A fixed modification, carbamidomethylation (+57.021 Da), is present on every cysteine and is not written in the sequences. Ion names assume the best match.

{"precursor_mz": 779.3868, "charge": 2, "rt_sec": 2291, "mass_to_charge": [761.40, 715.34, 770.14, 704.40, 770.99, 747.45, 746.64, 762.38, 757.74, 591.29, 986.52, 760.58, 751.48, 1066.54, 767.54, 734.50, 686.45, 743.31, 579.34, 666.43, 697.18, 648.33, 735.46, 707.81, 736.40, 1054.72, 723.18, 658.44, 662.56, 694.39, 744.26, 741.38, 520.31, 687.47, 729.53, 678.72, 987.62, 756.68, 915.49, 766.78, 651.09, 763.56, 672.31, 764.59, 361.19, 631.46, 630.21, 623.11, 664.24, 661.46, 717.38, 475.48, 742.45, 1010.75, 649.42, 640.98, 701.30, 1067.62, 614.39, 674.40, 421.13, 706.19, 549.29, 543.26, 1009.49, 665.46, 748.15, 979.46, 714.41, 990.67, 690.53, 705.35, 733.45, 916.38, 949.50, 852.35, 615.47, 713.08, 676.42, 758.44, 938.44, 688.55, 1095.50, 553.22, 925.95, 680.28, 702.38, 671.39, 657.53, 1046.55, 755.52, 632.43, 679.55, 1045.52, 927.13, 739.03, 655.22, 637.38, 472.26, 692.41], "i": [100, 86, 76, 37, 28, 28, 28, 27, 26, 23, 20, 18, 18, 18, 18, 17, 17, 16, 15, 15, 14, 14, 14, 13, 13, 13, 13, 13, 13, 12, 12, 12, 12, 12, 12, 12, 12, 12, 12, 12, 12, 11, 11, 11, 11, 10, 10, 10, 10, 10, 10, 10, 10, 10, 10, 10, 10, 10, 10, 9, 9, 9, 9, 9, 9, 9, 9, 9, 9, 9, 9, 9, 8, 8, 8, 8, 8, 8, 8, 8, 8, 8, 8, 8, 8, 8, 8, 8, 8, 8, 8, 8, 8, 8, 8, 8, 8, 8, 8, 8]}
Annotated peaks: 361.19 b3-H2O, 579.34 b5, 648.33 b6-H2O, 666.43 b6, 761.40 y6-NH3, 770.14 prec-H2O++, 979.46 y8, 1066.54 y9, 1067.62 y9 isotope
Candidates, best first:
  NYTISSNSFFHIK (95%)
Mods: none | Elemental formula: C72H104N18O21 | Error: -2.1 ppm | Explained intensity: 19% | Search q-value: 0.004 | Peptide ends: one end was not made by the enzyme

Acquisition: Sample conditions: run type: standard; material: synthetic tryptic peptide pool. Instrument used: Orbitrap Fusion ETD. Fragmentation used: CID. Fragments were measured at unit resolution, so match them within 0.5 m/z. Origin: chemical peptide synthesis.